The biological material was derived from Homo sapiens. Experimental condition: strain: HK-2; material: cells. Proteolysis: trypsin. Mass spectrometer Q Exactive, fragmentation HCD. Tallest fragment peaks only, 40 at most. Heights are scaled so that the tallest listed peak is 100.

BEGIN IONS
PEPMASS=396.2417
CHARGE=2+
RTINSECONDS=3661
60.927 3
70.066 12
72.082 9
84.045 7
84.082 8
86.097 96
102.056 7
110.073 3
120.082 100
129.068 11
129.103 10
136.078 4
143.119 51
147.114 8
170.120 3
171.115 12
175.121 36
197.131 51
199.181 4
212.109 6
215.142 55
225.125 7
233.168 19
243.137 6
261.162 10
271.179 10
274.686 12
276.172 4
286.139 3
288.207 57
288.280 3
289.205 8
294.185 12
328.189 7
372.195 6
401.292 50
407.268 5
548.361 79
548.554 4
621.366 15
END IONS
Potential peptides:
1) GLDVLFK (more likely than not)
Measured neutral mass: 790.469 Da
Labelled peaks: 147.114 -> y1 | 294.185 -> y2 | 407.268 -> y3 | 621.366 -> y5 | 171.115 -> b2 | 286.139 -> b3 | 129.103 -> y1-H2O | 276.172 -> y2-H2O | 143.119 -> a2 | 328.189 -> internal LDV | 72.082 -> imm. V | 84.082 -> imm. K-NH3 | 86.097 -> imm. L/I | 120.082 -> imm. F